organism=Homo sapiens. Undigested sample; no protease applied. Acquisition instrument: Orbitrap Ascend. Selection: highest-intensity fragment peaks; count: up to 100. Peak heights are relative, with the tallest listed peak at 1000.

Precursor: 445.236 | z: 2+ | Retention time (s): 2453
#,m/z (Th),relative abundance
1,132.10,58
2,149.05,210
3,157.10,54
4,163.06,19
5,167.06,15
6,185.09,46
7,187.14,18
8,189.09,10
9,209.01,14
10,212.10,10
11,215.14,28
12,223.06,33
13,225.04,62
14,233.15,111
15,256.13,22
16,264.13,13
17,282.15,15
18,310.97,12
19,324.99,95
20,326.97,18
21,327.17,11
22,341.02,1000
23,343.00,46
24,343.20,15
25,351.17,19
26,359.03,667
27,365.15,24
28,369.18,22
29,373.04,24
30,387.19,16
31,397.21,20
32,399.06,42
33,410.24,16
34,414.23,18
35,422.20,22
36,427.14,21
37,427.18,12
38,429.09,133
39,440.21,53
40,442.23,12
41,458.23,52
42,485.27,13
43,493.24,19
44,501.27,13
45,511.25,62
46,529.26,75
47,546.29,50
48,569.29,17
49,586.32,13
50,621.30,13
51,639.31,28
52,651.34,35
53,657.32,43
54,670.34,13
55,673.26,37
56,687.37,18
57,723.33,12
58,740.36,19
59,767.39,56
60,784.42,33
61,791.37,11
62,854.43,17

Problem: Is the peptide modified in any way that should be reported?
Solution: No, none to report.

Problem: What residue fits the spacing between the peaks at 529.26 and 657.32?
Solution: The peaks are 128.06 apart, matching glutamine (Q) with residue mass 128.06.

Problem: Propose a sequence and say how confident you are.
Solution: SPTTAAQTL [firm, 99%]

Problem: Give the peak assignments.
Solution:
m/z 132.10: y1
m/z 157.10: a2
m/z 185.09: b2
m/z 215.14: y2-H2O
m/z 233.15: y2
m/z 343.20: y3-H2O
m/z 369.18: b4-H2O
m/z 387.19: b4
m/z 414.23: y4-H2O
m/z 440.21: b5-H2O
m/z 442.23: int. PTTAA
m/z 458.23: b5
m/z 485.27: y5-H2O
m/z 501.27: a6
m/z 511.25: b6-H2O
m/z 529.26: b6
m/z 586.32: y6-H2O
m/z 639.31: b7-H2O
m/z 657.32: b7
m/z 687.37: y7-H2O
m/z 740.36: b8-H2O
m/z 784.42: y8-H2O